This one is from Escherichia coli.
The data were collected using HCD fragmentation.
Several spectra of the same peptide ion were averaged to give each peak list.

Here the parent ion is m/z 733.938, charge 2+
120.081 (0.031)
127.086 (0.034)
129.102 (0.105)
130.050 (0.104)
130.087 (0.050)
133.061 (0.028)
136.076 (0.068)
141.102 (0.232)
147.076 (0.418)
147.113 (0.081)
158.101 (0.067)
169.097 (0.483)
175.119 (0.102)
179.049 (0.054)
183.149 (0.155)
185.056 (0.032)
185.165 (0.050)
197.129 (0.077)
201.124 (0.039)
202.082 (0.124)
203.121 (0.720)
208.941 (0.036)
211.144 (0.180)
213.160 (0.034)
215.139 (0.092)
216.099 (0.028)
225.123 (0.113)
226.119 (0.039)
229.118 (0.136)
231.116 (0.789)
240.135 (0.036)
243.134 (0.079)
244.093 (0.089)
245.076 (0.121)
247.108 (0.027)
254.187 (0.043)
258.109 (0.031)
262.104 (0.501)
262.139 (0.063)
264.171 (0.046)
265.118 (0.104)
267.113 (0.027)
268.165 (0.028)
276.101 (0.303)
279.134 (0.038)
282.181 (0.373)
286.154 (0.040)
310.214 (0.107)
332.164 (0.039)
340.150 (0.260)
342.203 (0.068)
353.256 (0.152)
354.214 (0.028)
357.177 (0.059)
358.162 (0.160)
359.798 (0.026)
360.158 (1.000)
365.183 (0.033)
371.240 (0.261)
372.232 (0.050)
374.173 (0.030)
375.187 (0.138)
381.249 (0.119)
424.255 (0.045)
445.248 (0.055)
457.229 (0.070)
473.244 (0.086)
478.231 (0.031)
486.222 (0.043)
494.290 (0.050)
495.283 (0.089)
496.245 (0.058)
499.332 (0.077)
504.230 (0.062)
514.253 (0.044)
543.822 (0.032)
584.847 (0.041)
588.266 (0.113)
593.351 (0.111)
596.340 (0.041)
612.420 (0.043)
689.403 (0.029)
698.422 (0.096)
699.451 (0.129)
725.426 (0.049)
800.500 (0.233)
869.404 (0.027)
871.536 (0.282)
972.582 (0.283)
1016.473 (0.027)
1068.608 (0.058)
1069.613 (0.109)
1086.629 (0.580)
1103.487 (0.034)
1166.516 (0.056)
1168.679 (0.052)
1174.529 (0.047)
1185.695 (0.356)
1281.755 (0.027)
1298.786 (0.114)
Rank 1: APIVNTATSLKPVR - confident, 99%
Molecular formula: C65H115N19O19; Theoretical neutral mass: 1465.8617 Da; Bond coverage: 12 of 13; Protein's organism: Escherichia coli; Order taken from the database: P12-V13
Marked peaks: 141.102 [a(2)], 169.097 [b(2)], 175.119 [y(1)], 254.187 [a(3)], 264.171 [b(3)-H2O], 282.181 [b(3)], 310.214 [int. PIV], 353.256 [a(4)], 354.214 [y(3)-NH3], 371.240 [y(3)], 381.249 [b(4)], 424.255 [int. PIVN], 499.332 [y(4)], 543.822 [y(10)++], 593.351 [y(11)++], 596.340 [b(6)], 612.420 [y(5)], 698.422 [y(13)++], 699.451 [y(6)], 725.426 [p-NH3++], 800.500 [y(7)], 871.536 [y(8)], 972.582 [y(9)], 1068.608 [y(10)-H2O], 1086.629 [y(10)], 1168.679 [y(11)-NH3], 1185.695 [y(11)], 1281.755 [y(12)-NH3], 1298.786 [y(12)]